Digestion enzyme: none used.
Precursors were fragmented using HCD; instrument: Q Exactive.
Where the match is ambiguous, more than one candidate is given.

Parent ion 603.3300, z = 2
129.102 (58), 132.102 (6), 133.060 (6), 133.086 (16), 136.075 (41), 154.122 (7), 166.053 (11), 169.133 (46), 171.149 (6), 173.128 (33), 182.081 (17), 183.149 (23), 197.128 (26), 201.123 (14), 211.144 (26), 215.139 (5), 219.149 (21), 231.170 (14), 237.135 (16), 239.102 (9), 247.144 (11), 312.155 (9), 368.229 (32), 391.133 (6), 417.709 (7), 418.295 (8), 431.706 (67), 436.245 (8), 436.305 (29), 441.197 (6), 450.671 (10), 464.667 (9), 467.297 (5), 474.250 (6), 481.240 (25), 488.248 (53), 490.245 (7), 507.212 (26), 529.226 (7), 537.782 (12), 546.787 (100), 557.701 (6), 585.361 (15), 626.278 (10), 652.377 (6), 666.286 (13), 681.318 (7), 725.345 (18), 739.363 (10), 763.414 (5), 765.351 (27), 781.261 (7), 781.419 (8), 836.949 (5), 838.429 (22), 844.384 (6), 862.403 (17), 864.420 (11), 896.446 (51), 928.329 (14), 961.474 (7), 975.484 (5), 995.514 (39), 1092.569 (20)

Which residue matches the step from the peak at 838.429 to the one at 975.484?
Delta = 137.055; match: histidine (H) (residue mass 137.059).

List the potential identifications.
  IPVDENAVHVL (prob. 0.99)

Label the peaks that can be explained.
132.10 (y1) | 183.15 (a2) | 211.14 (b2) | 231.17 (y2) | 312.16 (int PVD) | 368.23 (y3) | 441.20 (int PVDE) | 467.30 (y4) | 488.25 (b9²⁺) | 537.78 (b10²⁺) | 546.79 (y10²⁺) | 626.28 (int PVDENA) | 652.38 (y6) | 739.36 (b7) | 763.41 (y7-H2O) | 781.42 (y7) | 838.43 (b8) | 896.45 (y8) | 975.48 (b9) | 995.51 (y9) | 1092.57 (y10)

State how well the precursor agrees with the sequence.
The computed m/z is 603.3299; the error is therefore +0.2 ppm.

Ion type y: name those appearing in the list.
y1, y2, y3, y4, y6, y7, y8, y9 and y10.

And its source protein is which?
RNA-binding protein 12 (RBM12, Q9NTZ6), residues 567 to 577.

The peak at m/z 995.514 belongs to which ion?
The peak at m/z 995.514 belongs to y9, i.e. the last 9 residues (VDENAVHVL), charge 1+.